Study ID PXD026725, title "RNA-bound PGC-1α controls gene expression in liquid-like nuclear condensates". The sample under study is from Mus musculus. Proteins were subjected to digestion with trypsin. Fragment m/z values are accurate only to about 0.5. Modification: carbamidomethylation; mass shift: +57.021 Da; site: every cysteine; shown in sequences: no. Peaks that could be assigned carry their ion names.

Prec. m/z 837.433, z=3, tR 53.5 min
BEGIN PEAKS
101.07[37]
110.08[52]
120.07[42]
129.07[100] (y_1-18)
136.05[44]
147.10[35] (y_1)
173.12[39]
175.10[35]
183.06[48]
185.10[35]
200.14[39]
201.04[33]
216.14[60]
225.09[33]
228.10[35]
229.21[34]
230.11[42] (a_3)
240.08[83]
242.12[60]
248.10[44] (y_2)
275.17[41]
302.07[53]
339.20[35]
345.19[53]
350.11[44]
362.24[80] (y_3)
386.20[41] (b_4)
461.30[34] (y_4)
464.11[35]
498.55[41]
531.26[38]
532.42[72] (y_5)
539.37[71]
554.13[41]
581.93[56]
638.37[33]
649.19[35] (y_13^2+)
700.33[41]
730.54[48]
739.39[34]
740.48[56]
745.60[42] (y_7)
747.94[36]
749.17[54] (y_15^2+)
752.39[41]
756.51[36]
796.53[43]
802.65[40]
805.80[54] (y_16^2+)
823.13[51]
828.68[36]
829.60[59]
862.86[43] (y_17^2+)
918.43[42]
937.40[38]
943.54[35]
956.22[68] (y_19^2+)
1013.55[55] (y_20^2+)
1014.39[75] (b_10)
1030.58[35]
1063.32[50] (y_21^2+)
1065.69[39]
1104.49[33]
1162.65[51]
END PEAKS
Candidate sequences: {"GSIQVDGEDLVTGRSPGPNVAVNTK": "high, 99%"}
PTMs: none; Chemical formula: C105H176N32O39; Calculated monoisotopic mass: 2509.2772 Da; Matched intensity: 31%; Bond coverage: 13 of 24; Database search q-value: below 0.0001; From protein: Basement membrane-specific heparan sulfate proteoglycan core protein (Hspg2, Q05793); Residues: 3621-3645; Neutral mass: 2509.277 Da; Stretches of unproven order: G1-Q4, G7-E8, V11-T12, G13-P18, N19-V20